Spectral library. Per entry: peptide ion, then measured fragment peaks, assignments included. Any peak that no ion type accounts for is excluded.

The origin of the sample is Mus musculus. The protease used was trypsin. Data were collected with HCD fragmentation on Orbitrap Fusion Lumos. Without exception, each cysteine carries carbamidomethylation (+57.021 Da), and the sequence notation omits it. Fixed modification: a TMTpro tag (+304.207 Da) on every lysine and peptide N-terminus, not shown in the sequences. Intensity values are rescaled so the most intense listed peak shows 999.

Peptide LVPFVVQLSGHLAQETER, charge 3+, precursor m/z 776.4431
101.071	312	imm(Q)
110.071	427	imm(H)
120.080	307	imm(F)
175.118	155	y1
305.214	283	cleaved tag
405.212	118	y3
418.299	458	b1
517.367	999	b2
733.347	468	y6
733.493	164	a4
761.490	879	b4
846.434	248	y7
860.558	595	b5
959.624	209	b6
1040.509	355	y9
1127.550	496	y10
1240.629	256	y11
1368.693	160	y12
Probability correct: 0.99

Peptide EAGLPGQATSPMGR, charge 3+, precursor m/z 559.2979
101.071	76	imm(Q)
155.082	140	int(PG)
158.092	21	y1-NH3
167.082	17	int(SP-H2O)
172.108	214	int(QA-CO)
173.092	17	int(AT)
175.119	66	y1
185.093	18	int(SP)
186.087	25	int(GQ)
200.103	20	int(QA)
201.106	31	int(PM-CO)
229.100	31	int(PM)
230.621	38	y4++
232.141	43	y2
283.140	377	int(PGQ)
305.215	65	cleaved tag
354.178	59	int(PGQA)
363.181	23	y3
406.263	30	a1
415.203	36	y8-H2O++
415.704	38	y8-H2O++ isotope
434.257	162	b1
443.207	95	y4-NH3
460.234	243	y4
477.299	22	a2
492.240	24	y10-H2O++
492.736	41	y10-NH3++
501.247	42	y10++
501.747	50	y10++ isotope
505.295	151	b2
530.241	18	y5-NH3
534.322	37	a3
547.266	190	y5
562.316	999	b3
630.302	19	y6-H2O
647.406	415	a4
648.315	380	y6
675.401	801	b4
701.341	47	y7-H2O
719.352	390	y7
829.396	17	y8-H2O
829.476	45	b6
830.389	52	y8-NH3
847.411	95	y8
886.413	34	y9-H2O
887.413	68	y9-NH3
904.432	250	y9
957.534	22	b7
1001.486	106	y10
Probability correct: 0.99

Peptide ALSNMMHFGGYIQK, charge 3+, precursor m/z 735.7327
101.071	28	imm(Q)
104.053	240	imm(M)
110.071	999	imm(H)
120.081	72	imm(F)
136.076	129	imm(Y)
257.141	95	int(HF-CO)
285.134	74	int(HF)
305.215	209	cleaved tag
376.252	222	b1
451.320	884	y1
489.338	122	b2
545.279	267	b7++
562.352	111	y2-NH3
576.369	93	b3
579.381	289	y2
647.325	131	b9++
675.837	63	b10++
690.411	496	b4
692.465	219	y3
757.367	84	b11++
793.460	105	a5
821.452	790	b5
855.526	107	y4
912.548	119	y5
924.500	103	a6
952.493	871	b6
969.568	379	y6
1089.554	59	b7
1116.632	229	y7
1253.698	68	y8
Probability correct: 0.99

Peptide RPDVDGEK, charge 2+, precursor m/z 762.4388
102.055	49	imm(E)
305.215	148	cleaved tag
451.321	139	y1
461.315	286	b1
637.385	313	y3
656.369	87	b3-NH3
673.396	704	b3
753.926	169	prec-NH3++
772.465	86	b4
851.481	156	y5
870.469	60	b5-NH3
887.493	999	b5
1045.568	69	a7
1063.555	200	y7
1073.556	162	b7
Probability correct: 0.95